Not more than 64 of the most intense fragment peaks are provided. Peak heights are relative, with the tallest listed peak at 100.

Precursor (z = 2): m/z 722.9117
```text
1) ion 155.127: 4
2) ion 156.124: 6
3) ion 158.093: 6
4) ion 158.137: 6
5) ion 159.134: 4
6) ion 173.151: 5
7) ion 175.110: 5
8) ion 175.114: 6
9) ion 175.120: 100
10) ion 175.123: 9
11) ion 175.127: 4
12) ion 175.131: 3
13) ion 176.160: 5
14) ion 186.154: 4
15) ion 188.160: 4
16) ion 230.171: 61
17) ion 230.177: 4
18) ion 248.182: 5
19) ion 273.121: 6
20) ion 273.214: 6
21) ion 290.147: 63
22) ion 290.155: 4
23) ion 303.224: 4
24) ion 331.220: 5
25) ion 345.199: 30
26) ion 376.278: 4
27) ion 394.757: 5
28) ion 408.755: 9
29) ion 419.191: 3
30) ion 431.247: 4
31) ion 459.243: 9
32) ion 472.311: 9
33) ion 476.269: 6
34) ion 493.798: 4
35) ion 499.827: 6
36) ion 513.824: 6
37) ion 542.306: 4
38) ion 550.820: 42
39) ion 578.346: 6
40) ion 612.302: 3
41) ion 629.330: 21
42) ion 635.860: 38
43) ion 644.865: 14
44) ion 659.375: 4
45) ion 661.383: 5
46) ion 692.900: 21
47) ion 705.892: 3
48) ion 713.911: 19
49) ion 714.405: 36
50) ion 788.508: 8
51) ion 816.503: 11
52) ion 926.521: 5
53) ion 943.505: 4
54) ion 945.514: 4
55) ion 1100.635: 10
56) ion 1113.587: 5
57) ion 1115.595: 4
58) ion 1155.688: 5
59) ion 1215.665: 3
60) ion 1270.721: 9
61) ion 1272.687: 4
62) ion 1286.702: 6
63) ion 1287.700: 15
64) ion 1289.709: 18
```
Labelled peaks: 158.093 [y1-NH3] | 175.120 [y1] | 230.171 [whole tag] | 273.121 [y2-NH3] | 290.147 [y2] | 345.199 [b1] | 419.191 [y3] | 431.247 [a2] | 459.243 [b2] | 472.311 [internal-NK(+229.16)] | 493.798 [y6++] | 513.824 [b5++] | 542.306 [y7-NH3++] | 550.820 [y7++] | 578.346 [b6++] | 612.302 [y5-NH3] | 629.330 [y5] | 635.860 [b7++] | 713.911 [prec-H2O++] | 714.405 [prec-NH3++] | 788.508 [a3] | 816.503 [b3] | 1100.635 [y7] | 1155.688 [b6] | 1270.721 [b7]
Top hit: (+229.16)-DNK(+229.16)PLEDR
Match confidence: confident, 98%
Modified residues: a TMT 6/10/11-plex tag on the N-terminus and a TMT 6/10/11-plex tag on K3; Monoisotopic mass: 1443.8087 Da; Precursor error: +0.1 ppm; Matched intensity: 68%; Bond coverage: 6 of 7; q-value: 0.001; Protein match: Protein Obscurin (Obsc, A8DYP0); Residues: 1052-1059; Species: Drosophila melanogaster; Residues the ladder does not order: P4-L5

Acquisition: The sample material stems from Drosophila melanogaster. Conditions of this sample: run type: fraction series; strain: w1118; material: thorax (skeletal muscle), male; mixed conditions: age 1 week and 8 weeks; fraction: 3. Enzymatic digestion was performed using trypsin. Spectra were acquired by HCD fragmentation; the instrument was Orbitrap Fusion.